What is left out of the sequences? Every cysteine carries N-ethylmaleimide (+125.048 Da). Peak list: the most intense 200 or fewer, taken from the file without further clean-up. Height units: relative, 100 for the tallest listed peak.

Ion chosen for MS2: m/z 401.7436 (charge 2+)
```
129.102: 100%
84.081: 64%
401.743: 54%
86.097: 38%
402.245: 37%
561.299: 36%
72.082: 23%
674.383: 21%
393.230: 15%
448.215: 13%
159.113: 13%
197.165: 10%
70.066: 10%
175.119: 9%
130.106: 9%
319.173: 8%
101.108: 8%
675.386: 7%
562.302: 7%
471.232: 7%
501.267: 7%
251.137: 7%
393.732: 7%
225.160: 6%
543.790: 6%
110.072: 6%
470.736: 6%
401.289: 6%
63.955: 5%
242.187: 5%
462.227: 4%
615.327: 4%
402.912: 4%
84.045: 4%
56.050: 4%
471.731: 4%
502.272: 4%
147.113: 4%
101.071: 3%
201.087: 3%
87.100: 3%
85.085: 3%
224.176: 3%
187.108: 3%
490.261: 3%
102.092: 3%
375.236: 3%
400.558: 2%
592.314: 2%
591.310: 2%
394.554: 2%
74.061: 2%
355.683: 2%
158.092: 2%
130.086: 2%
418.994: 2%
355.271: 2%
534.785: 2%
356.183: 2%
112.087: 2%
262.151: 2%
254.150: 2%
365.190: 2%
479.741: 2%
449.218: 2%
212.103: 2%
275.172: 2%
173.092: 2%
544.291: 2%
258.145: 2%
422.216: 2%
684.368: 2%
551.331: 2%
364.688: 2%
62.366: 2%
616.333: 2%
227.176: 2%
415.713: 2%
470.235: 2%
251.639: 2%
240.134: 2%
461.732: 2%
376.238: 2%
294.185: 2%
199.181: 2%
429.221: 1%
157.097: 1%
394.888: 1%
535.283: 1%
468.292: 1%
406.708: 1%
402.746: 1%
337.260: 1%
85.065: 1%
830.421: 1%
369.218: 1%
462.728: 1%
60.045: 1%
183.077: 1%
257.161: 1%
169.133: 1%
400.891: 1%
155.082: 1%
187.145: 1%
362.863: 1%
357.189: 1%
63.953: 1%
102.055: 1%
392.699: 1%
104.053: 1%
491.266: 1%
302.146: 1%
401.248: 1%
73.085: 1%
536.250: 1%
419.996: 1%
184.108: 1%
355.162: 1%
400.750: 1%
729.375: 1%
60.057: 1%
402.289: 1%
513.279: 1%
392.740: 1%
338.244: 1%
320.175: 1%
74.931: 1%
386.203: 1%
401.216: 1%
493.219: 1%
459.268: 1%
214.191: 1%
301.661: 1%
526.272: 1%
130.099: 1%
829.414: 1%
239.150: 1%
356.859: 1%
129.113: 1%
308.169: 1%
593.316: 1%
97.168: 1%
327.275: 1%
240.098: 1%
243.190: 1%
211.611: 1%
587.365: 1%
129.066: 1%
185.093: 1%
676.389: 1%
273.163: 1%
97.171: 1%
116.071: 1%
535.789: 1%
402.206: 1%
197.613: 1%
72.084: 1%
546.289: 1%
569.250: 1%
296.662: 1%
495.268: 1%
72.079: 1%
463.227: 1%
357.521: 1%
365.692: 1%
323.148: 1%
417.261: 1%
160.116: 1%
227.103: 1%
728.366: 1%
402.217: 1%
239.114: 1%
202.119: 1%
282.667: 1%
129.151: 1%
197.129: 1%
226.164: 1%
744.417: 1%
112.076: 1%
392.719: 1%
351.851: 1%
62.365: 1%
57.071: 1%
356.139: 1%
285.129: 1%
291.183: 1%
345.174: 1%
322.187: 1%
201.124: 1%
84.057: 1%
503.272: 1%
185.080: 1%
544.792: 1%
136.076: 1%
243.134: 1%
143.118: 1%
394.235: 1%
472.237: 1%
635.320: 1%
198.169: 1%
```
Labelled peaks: 84.081 = imm K-NH3, 401.743 = prec++, 86.097 = imm L/I, 402.245 = prec++ isotope, 561.299 = y5, 674.383 = y6, 393.230 = prec-NH3++, 448.215 = y4, 175.119 = y1, 319.173 = y3, 101.108 = a1, 675.386 = y6 isotope, 562.302 = y5 isotope, 393.732 = prec-NH3++ isotope, 225.160 = b2-NH3, 242.187 = b2, 84.045 = imm E-H2O, 87.100 = imm L/I isotope, 85.085 = imm K-NH3 isotope, 224.176 = b2-H2O, 158.092 = y1-NH3, 355.271 = b3, 112.087 = imm R-NH3, 262.151 = y2, 449.218 = y4 isotope, 402.746 = prec++ 2nd isotope, 337.260 = b3-H2O, 60.045 = imm S, 102.055 = imm E, 302.146 = y3-NH3, 392.740 = prec-H2O++, 338.244 = b3-NH3, 320.175 = y3 isotope, 214.191 = a2, 129.113 = imm R, 327.275 = a3, 243.190 = b2 isotope, 676.389 = y6 2nd isotope, 226.164 = b2-NH3 isotope, 394.235 = prec-NH3++ 2nd isotope
Best candidate: KLIEGSR (prob. 99%)
Elemental formula: C34H63N11O11
Backbone bonds with an ion: 6 of 6
Organism: Drosophila melanogaster
Another precursor seems to contribute: LKQTHTDLSR (3+, m/z 400.22): 375.236 = y3, 490.261 = y4, 591.310 = y5, 728.366 = y6, 829.414 = y7

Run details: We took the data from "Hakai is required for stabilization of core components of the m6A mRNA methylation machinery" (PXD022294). The sample analysed here came from Drosophila melanogaster. Experimental condition: strain: S2R+; material: cells; genotype: control knockdown (lacZ dsRNA). Protein cleavage by trypsin. The peptide ions were fragmented by HCD; the mass spectrometer was Q Exactive Plus.